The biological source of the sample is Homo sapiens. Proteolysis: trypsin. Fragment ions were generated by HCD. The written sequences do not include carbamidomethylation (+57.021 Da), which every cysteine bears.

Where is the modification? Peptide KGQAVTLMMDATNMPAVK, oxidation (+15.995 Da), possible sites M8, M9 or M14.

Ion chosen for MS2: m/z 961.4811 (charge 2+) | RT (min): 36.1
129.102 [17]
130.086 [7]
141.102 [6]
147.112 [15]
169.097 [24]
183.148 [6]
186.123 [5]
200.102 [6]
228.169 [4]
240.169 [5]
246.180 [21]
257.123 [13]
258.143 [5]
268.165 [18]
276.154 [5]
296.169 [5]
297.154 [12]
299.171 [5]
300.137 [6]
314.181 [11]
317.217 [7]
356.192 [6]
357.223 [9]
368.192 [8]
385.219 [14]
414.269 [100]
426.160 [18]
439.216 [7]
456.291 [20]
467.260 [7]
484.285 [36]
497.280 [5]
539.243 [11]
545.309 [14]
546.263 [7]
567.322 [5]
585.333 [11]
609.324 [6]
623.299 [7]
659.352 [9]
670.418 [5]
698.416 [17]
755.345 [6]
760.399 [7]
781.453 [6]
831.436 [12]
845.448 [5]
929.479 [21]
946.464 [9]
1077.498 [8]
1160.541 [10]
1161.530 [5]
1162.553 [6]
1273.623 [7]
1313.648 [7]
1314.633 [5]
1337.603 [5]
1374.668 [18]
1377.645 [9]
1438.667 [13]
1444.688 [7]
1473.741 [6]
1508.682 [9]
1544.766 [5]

Looking at b8 at 845.448 and y10 at 1077.498, the match is with M8, not with M9. Modification at M8 explains y5 at 545.309, y6 at 659.352 and y8 at 831.436; modification at M14 does not. The modification is on M8: KGQAVTLM[+15.9949]MDATNMPAVK.

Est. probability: 98%
Peak assignments: {"129.10": "y1-H2O", "130.09": "y1-NH3", "147.11": "y1", "169.10": "b2-NH3", "186.12": "b2", "200.10": "internal-QA", "228.17": "y2-H2O", "246.18": "y2", "257.12": "internal-GQA", "268.17": "internal-PAV", "296.17": "b3-H2O", "297.15": "b3-NH3", "299.17": "internal-QAV", "300.14": "internal-MPA", "314.18": "b3", "317.22": "y3", "356.19": "internal-GQAV", "357.22": "a4", "368.19": "b4-NH3", "385.22": "b4", "414.27": "y4", "456.29": "a5", "467.26": "b5-NH3", "484.29": "b5", "545.31": "y5", "546.26": "b10++", "567.32": "b6-H2O", "585.33": "b6", "623.30": "b12-H2O++", "659.35": "y6", "670.42": "a7", "698.42": "b7", "760.40": "y7", "781.45": "b8-CH4SO", "831.44": "y8", "845.45": "b8", "929.48": "p-CH4SO++", "946.46": "y9", "1077.50": "y10", "1160.54": "y11-CH4SO", "1162.55": "b11", "1273.62": "y12-CH4SO", "1313.65": "b13-CH4SO", "1374.67": "y13-CH4SO", "1377.65": "b13", "1438.67": "y13", "1444.69": "b14-CH4SO", "1473.74": "y14-CH4SO", "1508.68": "b14", "1544.77": "y15-CH4SO"}